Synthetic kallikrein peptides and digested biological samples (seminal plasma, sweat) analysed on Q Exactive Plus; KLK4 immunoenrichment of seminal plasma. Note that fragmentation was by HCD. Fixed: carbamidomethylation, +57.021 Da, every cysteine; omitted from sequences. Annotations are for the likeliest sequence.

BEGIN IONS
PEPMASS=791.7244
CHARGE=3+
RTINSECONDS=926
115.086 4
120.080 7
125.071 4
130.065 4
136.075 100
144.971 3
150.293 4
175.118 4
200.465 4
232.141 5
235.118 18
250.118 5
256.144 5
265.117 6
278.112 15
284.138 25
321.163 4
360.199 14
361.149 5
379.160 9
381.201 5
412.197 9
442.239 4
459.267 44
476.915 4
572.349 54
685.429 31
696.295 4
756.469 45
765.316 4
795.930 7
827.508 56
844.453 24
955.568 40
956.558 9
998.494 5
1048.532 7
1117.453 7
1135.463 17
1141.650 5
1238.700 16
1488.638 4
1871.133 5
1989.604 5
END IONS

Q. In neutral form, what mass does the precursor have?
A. Mass (neutral) 2372.151 Da, computed as (m/z − 1.00728) × 3.

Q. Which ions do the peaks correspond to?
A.
y1 +R 175.118
y2 +G 232.141
y3 +Q 360.199
y4 +V 459.267
y5 +L 572.349
y6 +L 685.429
y7 +A 756.469
y8 +A 827.508
y9 +Q 955.568
y10 +W 1141.650
y11 +P 1238.700
y14(2+) +HSQ 795.930
y15(2+) +P 844.453
y18(2+) +TCF 1048.532
b3 +GGY 278.112
b4 +T 379.160
b10 1135.463
y4-NH3 442.239
b4-H2O 361.149
b10-H2O 1117.453
b18-H2O(2+) 998.494
a3 250.118
internal-PH 235.118
internal-PW-CO 256.144
internal-YT 265.117
internal-PW 284.138
internal-QPW 412.197
imm F 120.080
imm Y 136.075

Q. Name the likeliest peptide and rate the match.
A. GGYTCFPHSQPWQAALLVQGR (99%)

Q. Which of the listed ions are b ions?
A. b3, b4 and b10.